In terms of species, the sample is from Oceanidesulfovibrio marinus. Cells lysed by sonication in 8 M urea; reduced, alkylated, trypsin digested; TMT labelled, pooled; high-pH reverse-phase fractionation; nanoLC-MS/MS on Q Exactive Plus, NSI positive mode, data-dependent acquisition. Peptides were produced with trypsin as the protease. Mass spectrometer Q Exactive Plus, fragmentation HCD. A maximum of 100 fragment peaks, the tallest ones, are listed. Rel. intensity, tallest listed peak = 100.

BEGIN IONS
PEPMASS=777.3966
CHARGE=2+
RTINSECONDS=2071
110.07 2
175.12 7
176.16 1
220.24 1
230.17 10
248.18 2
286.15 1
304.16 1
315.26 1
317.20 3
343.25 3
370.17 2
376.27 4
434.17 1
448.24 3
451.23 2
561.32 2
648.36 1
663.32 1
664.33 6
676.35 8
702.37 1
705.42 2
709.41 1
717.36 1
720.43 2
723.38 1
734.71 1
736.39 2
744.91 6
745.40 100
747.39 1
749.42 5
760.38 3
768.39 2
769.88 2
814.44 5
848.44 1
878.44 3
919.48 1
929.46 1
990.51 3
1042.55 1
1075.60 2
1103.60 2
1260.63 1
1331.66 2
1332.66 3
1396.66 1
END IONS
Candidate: [TMT6plex]-SMLDATAAIM[Oxidation]ER, probability 99%
PTMs: a TMT 6/10/11-plex tag on the N-terminus and oxidation on M10 | Elemental formula: C61[13C]4H113N16[15N]O22S2 | Matched intensity: 73% | Bond coverage: 11 of 11 | Source protein: MmgE/PrpD family protein (DQK91_02570, A0A6P1ZNL8) | Protein positions: 278-289 | Neutral mass: 1552.779 Da
Peak assignments:
prec-64(2+): 745.40
cleaved tag: 230.17
b4: 676.35
y1: 175.12
y8-64: 814.44
b8: 990.51
b1: 317.20
y8: 878.44
b2: 448.24
prec-18(2+): 768.39
b3: 561.32
b9: 1103.60
a9: 1075.60
b7: 919.48
a4: 648.36
y9-64: 929.46
b5: 747.39
b6: 848.44
y10-64: 1042.55
y2: 304.16
y3-17: 434.17
y2-18: 286.15